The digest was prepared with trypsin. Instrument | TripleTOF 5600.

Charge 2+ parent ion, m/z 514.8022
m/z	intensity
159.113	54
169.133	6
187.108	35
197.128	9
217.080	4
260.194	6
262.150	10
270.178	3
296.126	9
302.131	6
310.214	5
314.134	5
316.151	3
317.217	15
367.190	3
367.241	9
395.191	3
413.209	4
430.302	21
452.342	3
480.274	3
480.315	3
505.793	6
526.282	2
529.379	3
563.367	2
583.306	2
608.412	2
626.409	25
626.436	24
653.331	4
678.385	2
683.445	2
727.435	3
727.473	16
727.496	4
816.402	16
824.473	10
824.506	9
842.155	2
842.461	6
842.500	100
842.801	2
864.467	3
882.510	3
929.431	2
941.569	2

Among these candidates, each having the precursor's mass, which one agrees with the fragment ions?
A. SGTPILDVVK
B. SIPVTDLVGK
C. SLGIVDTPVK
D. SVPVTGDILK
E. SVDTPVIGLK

The answer is E.

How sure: 99%
Fragment annotation:
159.113	a2
169.133	internal PV-28
187.108	b2
197.128	internal PV
260.194	y2
296.126	internal DTP-18
302.131	b3
310.214	internal PVI
314.134	internal DTP
316.151	internal VDT
317.217	y3
430.302	y4
505.793	parent-18(2+)
529.379	y5
626.436	y6
727.473	y7
824.473	y8-18
842.500	y8
864.467	b9-18
882.510	b9
941.569	y9